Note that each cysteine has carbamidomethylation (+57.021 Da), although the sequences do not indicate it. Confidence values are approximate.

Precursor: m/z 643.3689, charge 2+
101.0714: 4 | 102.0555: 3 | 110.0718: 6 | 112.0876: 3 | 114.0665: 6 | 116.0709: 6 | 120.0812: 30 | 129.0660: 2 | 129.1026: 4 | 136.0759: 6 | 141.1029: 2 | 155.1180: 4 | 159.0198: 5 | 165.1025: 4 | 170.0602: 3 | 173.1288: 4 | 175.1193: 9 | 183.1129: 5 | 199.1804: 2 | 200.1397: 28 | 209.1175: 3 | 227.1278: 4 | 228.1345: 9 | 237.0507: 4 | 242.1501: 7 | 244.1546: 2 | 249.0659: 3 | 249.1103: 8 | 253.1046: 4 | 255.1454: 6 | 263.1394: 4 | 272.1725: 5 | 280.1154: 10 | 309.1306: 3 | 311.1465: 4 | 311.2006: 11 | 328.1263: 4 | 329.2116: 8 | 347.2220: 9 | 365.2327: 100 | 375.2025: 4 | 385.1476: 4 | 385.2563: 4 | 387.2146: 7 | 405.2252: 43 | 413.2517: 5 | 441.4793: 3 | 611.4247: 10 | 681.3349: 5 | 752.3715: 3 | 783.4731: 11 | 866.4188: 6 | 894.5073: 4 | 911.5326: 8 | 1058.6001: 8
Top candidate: NLFQGDILLPR 99%
PTMs: none
Monoisotopic mass: 1284.7190 Da
Matched intensity: 30%
Backbone bonds with an ion: 7 of 10
Protein: Meprin A subunit alpha (Mep1a, Q64230)
Residues: 54-64
Protein's organism: Rattus norvegicus
Observed mass: 1284.723 Da
Cleavage: one end was not made by the enzyme
Order taken from the database: N1-L2, G5-D6
Annotated peaks:
101.0714: 4 (imm. Q) | 102.0555: 3 (?) | 110.0718: 6 (?) | 112.0876: 3 (imm. R-NH3) | 114.0665: 6 (?) | 116.0709: 6 (?) | 120.0812: 30 (imm. F) | 129.0660: 2 (?) | 129.1026: 4 (?) | 136.0759: 6 (?) | 141.1029: 2 (?) | 155.1180: 4 (?) | 159.0198: 5 (?) | 165.1025: 4 (?) | 170.0602: 3 (?) | 173.1288: 4 (?) | 175.1193: 9 (y1) | 183.1129: 5 (?) | 199.1804: 2 (?) | 200.1397: 28 (a2) | 209.1175: 3 (?) | 227.1278: 4 (?) | 228.1345: 9 (b2) | 237.0507: 4 (?) | 242.1501: 7 (?) | 244.1546: 2 (?) | 249.0659: 3 (?) | 249.1103: 8 (?) | 253.1046: 4 (?) | 255.1454: 6 (y2-NH3) | 263.1394: 4 (?) | 272.1725: 5 (y2) | 280.1154: 10 (?) | 309.1306: 3 (?) | 311.1465: 4 (?) | 311.2006: 11 (?) | 328.1263: 4 (?) | 329.2116: 8 (?) | 347.2220: 9 (?) | 365.2327: 100 (?) | 375.2025: 4 (b3) | 385.1476: 4 (?) | 385.2563: 4 (y3) | 387.2146: 7 (?) | 405.2252: 43 (?) | 413.2517: 5 (?) | 441.4793: 3 (?) | 611.4247: 10 (y5) | 681.3349: 5 (?) | 752.3715: 3 (?) | 783.4731: 11 (y7) | 866.4188: 6 (?) | 894.5073: 4 (y8-NH3) | 911.5326: 8 (y8) | 1058.6001: 8 (y9)

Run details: The sample originates from Rattus norvegicus. Experimental condition: method: nanoLC-MS/MS, data-dependent acquisition, label-free. The protease here was trypsin.